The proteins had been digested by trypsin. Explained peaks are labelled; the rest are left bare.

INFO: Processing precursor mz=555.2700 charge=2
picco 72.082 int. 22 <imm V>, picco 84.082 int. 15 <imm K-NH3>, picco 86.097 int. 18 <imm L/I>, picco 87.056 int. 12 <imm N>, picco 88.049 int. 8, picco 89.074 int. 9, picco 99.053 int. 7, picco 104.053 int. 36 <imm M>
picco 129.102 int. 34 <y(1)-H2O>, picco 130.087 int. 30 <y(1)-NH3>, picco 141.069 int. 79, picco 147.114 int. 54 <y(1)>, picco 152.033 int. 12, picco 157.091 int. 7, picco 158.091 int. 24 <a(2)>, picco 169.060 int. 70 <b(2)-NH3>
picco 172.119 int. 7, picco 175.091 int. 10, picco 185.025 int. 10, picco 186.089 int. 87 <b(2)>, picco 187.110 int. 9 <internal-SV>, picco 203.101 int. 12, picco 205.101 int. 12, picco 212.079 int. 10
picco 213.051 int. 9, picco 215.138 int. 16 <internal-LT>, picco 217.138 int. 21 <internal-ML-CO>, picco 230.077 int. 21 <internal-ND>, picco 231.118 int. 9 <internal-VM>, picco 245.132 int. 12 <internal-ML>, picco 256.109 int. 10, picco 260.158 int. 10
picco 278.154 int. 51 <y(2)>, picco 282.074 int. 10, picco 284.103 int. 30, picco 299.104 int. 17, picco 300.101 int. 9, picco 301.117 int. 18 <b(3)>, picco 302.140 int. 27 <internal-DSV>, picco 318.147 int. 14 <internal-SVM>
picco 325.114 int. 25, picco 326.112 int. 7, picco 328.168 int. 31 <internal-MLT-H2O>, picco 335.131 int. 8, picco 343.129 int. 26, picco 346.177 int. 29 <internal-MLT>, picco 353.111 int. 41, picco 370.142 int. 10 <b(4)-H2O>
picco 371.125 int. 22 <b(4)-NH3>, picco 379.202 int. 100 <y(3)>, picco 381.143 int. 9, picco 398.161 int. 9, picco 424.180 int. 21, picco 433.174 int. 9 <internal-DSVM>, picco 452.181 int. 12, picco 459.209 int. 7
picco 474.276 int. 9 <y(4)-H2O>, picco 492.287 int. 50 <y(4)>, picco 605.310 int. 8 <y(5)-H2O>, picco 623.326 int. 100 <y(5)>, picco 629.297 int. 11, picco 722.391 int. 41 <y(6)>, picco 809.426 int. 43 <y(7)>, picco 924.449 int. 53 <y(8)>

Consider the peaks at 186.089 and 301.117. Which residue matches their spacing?
The gap comes to 115.028. The residue that fits is aspartate (D), residue mass 115.027.

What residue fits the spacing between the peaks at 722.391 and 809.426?
The residue matching the gap of 87.035 is serine (S), residue mass 87.032.

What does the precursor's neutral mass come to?
A neutral mass of 1108.525 Da follows from (m/z − 1.00728) × 2.

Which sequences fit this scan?
ANDSVMLTMK - 0.99

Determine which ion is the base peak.
m/z: 623.326 | Ion: y(5) | Description: the last 5 residues (MLTMK), charge 1+

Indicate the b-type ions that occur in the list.
b2 and b3.